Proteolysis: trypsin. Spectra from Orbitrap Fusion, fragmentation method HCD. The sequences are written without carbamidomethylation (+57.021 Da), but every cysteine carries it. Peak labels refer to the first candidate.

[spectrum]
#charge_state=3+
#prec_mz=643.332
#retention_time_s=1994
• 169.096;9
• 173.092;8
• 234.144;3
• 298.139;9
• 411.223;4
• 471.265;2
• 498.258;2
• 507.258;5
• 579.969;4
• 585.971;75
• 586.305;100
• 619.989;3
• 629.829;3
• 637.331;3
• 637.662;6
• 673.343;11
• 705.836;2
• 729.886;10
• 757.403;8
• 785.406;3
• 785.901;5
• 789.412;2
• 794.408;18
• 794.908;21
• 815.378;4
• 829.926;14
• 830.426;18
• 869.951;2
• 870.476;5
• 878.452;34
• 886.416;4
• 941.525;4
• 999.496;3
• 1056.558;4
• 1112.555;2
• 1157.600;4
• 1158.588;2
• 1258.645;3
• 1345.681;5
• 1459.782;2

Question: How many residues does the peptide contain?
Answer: 18 residues.

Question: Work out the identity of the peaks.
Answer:
234.144	y2
507.258	y4
757.403	y6
941.525	y8
471.265	y8++
1056.558	y9
1157.600	y10
1258.645	y11
629.829	y11++
1345.681	y12
673.343	y12++
729.886	y13++
794.408	y14++
829.926	y15++
878.452	y16++
585.971	y16+++
173.092	b2
785.406	y14-H2O++
785.901	y14-NH3++
637.331	precursor-H2O+++
637.662	precursor-NH3+++
298.139	int PAE
411.223	int PAEL
498.258	int PAELS
586.305	y16+++ isotope
794.908	y14++ isotope
830.426	y15++ isotope

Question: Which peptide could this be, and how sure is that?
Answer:
1. ATPAELSTTDALLHCISK, probability 0.99